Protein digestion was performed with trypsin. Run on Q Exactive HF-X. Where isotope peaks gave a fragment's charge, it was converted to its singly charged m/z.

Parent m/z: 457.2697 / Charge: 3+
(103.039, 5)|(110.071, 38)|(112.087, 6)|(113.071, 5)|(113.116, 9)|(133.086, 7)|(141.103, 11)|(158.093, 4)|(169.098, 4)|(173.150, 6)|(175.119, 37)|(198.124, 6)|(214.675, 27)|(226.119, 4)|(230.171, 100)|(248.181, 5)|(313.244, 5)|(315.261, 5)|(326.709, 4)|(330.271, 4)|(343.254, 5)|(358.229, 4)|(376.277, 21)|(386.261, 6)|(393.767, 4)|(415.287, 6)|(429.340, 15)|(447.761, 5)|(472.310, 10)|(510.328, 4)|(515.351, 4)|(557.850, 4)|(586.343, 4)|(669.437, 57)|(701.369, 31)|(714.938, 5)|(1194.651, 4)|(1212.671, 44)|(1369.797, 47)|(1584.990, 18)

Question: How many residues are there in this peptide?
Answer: Its length is 7 residues.

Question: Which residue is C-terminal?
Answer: R (arginine).

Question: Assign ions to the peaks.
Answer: 110.071 H immonium, 112.087 R-NH3 immonium, 158.093 y1-NH3+, 175.119 y1+, 230.171 whole tag, 315.261 a1+, 326.709 y3-NH3++, 343.254 b1+, 447.761 y5-H2O++, 515.351 y2-NH3+, 586.343 b3+, 669.437 y3+, 701.369 b4+, 1369.797 precursor+

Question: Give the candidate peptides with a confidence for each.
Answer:
* (tmt)-LDQDHK(tmt)R: 90%

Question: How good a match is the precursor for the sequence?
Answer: From the calculated m/z, 457.2699, an error of -0.5 ppm follows.

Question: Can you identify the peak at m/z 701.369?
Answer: The ion b4+ accounts for m/z 701.369: the first 4 residues (LDQD), charge 1+.